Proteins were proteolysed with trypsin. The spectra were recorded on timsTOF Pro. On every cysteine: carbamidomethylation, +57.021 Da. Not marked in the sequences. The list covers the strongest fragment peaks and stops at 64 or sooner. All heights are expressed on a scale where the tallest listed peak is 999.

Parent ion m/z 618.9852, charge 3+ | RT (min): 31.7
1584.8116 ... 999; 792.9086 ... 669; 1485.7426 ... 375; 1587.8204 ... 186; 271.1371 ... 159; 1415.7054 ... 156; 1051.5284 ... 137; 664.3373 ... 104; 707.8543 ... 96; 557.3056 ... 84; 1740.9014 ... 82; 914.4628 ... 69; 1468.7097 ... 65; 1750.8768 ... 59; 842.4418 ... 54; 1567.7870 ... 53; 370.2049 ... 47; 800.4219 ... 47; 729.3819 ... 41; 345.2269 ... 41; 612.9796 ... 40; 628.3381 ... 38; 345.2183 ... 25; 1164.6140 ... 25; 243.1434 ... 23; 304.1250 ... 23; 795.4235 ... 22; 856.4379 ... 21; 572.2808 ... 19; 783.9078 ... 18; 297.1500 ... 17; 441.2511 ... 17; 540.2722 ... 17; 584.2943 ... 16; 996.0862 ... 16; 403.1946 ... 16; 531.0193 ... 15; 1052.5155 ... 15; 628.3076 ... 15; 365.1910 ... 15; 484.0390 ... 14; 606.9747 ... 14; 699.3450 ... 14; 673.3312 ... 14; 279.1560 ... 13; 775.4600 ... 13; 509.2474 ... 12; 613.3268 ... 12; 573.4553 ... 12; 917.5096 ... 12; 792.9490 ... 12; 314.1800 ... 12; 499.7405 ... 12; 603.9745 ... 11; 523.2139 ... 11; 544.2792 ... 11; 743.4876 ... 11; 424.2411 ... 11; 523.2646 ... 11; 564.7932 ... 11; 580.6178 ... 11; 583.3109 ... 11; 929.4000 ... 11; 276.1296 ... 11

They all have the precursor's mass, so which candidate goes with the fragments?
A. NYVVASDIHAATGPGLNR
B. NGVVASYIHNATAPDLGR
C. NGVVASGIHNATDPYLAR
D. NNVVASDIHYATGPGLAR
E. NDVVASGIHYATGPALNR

B - NGVVASYIHNATAPDLGR. Matching b and y ions: 2 for A, 20 for B, 10 for C, 1 for D and 3 for E.

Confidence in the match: 0.99
Ions assigned: a3 (243.14), b3 (271.14), y5^2 (279.16), y3 (345.23), y7^2 (365.19), b4 (370.20), b5 (441.25), y5-NH3 (540.27), y5 (557.31), parent-H2O^3 (612.98), y6 (628.34), y12^2 (664.34), b7-H2O (673.33), y13-NH3^2 (699.35), y13^2 (707.85), y7 (729.38), y15-H2O^2 (783.91), y15^2 (792.91), y8 (800.42), y16^2 (842.44), y9 (914.46), y10 (1051.53), y11 (1164.61), y14-NH3 (1468.71), y14 (1485.74), y15-NH3 (1567.79), y15 (1584.81), y17 (1740.90)